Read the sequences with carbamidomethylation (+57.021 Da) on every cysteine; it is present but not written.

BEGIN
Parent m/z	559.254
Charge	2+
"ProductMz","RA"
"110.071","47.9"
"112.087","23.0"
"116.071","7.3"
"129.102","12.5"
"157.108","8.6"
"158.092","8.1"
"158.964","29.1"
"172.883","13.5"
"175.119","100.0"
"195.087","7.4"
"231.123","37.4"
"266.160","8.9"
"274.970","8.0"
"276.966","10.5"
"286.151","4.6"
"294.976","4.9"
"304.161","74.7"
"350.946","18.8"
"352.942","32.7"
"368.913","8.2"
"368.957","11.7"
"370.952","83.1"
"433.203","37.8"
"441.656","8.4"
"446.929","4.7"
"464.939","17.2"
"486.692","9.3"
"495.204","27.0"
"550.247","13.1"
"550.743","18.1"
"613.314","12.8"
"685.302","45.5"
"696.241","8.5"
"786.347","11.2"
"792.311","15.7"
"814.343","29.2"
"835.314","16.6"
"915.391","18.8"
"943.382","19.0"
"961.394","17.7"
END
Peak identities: 175.119: y1 | 304.161: y2 | 433.203: y3 | 495.204: y9(2+) | 266.160: b2 | 685.302: b7 | 814.343: b8 | 943.382: b9 | 157.108: y1-18 | 158.092: y1-17 | 286.151: y2-18 | 835.314: y8-17 | 486.692: y9-17(2+) | 786.347: a8 | 915.391: a9 | 550.247: parent-18(2+) | 550.743: parent-17(2+) | 195.087: internal HG | 110.071: H immonium | 112.087: R-17 immonium
Shortlist:
1. KHGGPADEER and a sodium ion in place of a proton (+21.982 Da), position not fixed by the fragments (fairly confident)
Precursor neutral mass: 1116.493 Da

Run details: Derived from Rattus norvegicus. Conditions of this sample: method: nanoLC-MS/MS, data-dependent acquisition, label-free. The proteins were cleaved with trypsin.